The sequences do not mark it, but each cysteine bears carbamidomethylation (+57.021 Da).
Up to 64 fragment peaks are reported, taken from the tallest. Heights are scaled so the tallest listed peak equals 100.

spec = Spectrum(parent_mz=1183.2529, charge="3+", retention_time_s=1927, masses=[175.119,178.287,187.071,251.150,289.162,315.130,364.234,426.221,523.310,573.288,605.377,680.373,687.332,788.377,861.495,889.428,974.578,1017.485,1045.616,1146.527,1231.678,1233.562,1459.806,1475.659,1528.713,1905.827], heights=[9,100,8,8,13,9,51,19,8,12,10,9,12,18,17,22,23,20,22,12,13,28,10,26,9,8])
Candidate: ILHIQQQLAGEQVALSDEVNQSEQTTNFHNR [confident, 99%]
Mods: none
Molecular formula: C150H239N47O53
Precursor mass error: -2.3 ppm
Observed mass: 3546.737 Da
Order not fixed by the main ion series: I1-H3, I4-Q5, G10-E11, V13-L15, S16-V19, N20-Q21
Marked peaks:
mz,ion
175.119,y1
289.162,y2
426.221,y3
573.288,y4
687.332,y5
788.377,y6
889.428,y7
1017.485,y8
1146.527,y9
1233.562,y10
1475.659,y12
1905.827,y16
364.234,b3
605.377,b5
861.495,b7
974.578,b8
1045.616,b9
523.310,b9 2+
1231.678,b11
680.373,b12 2+
187.071,internal GE
251.150,internal LH
315.130,internal GEQ

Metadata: The sample was prepared from Escherichia coli. Sample details: run type: fraction series; strain: K12; material: affinity pull-down eluate from cell lysate; genotype: SPA-tagged nusG; treatment: anti-FLAG pull-down, bait NusG; extract: sulfo-SDA crosslinked tryptic peptides, peptide size exclusion fraction; fraction: SEC fraction 06. The enzyme used for digestion was trypsin. For these measurements the instrument was Orbitrap Fusion Lumos.